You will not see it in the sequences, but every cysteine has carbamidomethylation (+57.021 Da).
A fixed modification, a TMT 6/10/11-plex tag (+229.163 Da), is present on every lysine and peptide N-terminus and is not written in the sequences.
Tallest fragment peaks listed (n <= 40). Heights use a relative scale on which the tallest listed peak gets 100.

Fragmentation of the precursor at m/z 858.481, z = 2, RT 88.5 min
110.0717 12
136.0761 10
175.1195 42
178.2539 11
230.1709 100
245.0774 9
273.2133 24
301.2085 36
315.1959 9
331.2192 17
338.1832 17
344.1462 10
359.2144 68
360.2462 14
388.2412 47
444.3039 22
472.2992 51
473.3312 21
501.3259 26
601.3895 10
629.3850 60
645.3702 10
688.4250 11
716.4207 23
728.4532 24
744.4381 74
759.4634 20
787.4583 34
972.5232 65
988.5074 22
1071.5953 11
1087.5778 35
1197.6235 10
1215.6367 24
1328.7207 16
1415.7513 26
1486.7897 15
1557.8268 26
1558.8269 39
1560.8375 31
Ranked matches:
* ASIQVEDVSQALAR, 99%
Mods: only the fixed ones
Theoretical neutral mass: 1714.9417 Da
Intensity explained: 63%
Bonds covered: 8 of 13
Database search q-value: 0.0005
Cleavage: one end was not made by the enzyme
Order taken from the database: E6-D7, S9-A13
Fragment annotation:
175.1195  y1+
230.1709  intact tag
245.0774  int ED
273.2133  a1+
301.2085  b1+
344.1462  int VED
360.2462  a2+
388.2412  b2+
473.3312  a3+
501.3259  b3+
601.3895  a4+
629.3850  b4+
645.3702  y6+
728.4532  b5+
744.4381  y7+
972.5232  b7+
988.5074  y9+
1071.5953  b8+
1087.5778  y10+
1197.6235  y11-H2O+
1215.6367  y11+
1328.7207  y12+
1415.7513  y13+

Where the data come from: The sample was prepared from Desulfitobacterium hafniense DCB-2. Sample conditions: strain: DCB-2; material: cells; extract: OFF-Gel peptide fraction; fraction: 01. The peptides result from digestion with trypsin. Run on Orbitrap Fusion Lumos, fragmented with HCD.